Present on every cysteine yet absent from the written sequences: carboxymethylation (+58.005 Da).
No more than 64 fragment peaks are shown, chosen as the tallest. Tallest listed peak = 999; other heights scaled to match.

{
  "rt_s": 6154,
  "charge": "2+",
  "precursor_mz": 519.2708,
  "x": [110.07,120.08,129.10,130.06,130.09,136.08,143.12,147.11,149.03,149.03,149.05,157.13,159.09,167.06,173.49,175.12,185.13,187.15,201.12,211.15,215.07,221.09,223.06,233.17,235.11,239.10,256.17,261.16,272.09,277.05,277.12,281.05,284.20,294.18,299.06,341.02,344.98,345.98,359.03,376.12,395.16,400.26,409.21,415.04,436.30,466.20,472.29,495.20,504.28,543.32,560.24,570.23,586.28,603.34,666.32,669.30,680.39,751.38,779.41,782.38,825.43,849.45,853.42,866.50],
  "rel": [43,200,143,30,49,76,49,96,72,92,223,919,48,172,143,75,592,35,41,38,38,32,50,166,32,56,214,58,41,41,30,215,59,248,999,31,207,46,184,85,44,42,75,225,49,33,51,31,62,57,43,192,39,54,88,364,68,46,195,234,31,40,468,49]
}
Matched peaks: y_1 +K 147.11, y_2 +F 294.18, y_3 +D 409.21, y_4 +C 570.23, y_5 +V 669.30, y_6 +I 782.38, y_7 +A 853.42, b_2 +AL 185.13, b_3 +A 256.17, y_1-H2O 129.10, y_1-NH3 130.09, a_2 157.13, internal CD 277.05, internal AIV 284.20, internal VCD 376.12, immonium F 120.08
Call: ALAIVCDFK
Match confidence: 0.99
Could also be: -
Formula: C47H76N10O14S
Monoisotopic mass: 1036.5263 Da
Precursor error: +0.7 ppm
Explained intensity: 47%
Cleavages seen: 7 of 8
Protein: Serine/threonine-protein kinase MRCK alpha (CDC42BPA, Q5VT25)
Protein positions: 1104-1112
Organism: Homo sapiens
Measured neutral mass: 1036.527 Da

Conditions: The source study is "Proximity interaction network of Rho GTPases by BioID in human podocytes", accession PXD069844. Organism(s): Homo sapiens. The sample: material: immortalized podocytes, streptavidin pulldown; treatment: BioID bait Cdc42; genotype: wild type. Protein cleavage by trypsin. Run on Orbitrap Fusion.